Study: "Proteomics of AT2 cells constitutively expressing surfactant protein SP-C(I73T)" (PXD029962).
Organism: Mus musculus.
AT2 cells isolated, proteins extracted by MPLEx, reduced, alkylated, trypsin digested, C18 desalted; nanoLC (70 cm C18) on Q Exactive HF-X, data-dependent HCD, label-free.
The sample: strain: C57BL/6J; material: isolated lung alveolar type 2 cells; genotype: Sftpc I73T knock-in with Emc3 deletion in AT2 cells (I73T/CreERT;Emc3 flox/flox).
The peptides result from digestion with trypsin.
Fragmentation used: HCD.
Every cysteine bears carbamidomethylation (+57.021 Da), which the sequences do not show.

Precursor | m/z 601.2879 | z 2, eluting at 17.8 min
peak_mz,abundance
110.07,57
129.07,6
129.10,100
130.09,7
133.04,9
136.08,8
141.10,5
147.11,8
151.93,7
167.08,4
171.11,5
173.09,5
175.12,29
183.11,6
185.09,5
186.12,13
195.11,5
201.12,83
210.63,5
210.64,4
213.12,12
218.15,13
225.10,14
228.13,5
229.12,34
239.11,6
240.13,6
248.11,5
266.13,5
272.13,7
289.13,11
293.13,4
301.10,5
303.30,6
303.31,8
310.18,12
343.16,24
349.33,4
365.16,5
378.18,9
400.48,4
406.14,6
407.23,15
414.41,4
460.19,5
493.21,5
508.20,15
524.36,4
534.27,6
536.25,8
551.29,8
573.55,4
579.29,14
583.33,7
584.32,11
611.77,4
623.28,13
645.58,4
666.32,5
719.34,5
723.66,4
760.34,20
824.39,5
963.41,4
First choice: DLNVHSASCKA
Match confidence: confident
Other contenders: none
Modifications: only the fixed ones
Chemical formula: C48H80N16O18S
Theoretical neutral mass: 1200.5557 Da
Mass error: +4.6 ppm
Backbone bonds with an ion: 7 of 10
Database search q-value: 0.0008
From protein: Chitinase-like protein 4 (Chil4, Q91Z98)
Location: 386-396
Observed mass: 1200.561 Da
Cleavage: one end was not made by the enzyme
Order taken from the database: D1-L2, A7-S8, K10-A11
Fragment annotation: immonium H 110.07; immonium C(cam) 133.04; a2+ 201.12; y2+ 218.15; b2+ 229.12; b3+ 343.16; y3+ 378.18; int SASC 406.14; y5+ 536.25; a5+ 551.29; b5+ 579.29; y6+ 623.28; b6+ 666.32; b7-H2O+ 719.34; y7+ 760.34; b8+ 824.39